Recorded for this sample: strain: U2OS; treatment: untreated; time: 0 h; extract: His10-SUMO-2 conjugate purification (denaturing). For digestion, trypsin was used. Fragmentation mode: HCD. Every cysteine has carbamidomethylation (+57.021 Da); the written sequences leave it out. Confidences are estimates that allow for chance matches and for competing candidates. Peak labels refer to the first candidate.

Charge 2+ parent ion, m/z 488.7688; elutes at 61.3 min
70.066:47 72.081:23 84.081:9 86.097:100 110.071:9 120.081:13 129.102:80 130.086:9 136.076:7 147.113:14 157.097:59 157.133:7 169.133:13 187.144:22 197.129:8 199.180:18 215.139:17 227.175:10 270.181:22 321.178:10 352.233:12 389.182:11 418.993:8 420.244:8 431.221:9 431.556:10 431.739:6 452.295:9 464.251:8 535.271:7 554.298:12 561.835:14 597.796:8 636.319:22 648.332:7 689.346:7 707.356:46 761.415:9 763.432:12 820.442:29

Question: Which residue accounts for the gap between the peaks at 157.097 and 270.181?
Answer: Difference 113.084, in line with leucine or isoleucine (L/I) (residue mass 113.084).

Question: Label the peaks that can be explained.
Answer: {"147.11": "y1 +K", "321.18": "y3 +SS", "420.24": "y4 +V", "535.27": "y5 +D", "636.32": "y6 +T", "707.36": "y7 +A", "820.44": "y8 +L", "157.10": "b1 +[+43.0058]-I", "270.18": "b2 +L", "130.09": "y1-NH3", "689.35": "y7-H2O", "129.10": "a1", "72.08": "imm V", "84.08": "imm K-NH3", "86.10": "imm L/I"}

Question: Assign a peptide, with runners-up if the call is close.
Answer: [+43.0058]-ILATDVSSK - 0.99

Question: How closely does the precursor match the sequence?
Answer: Calculated m/z: 488.7691; error: -0.6 ppm.

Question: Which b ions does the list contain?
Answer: b1 and b2.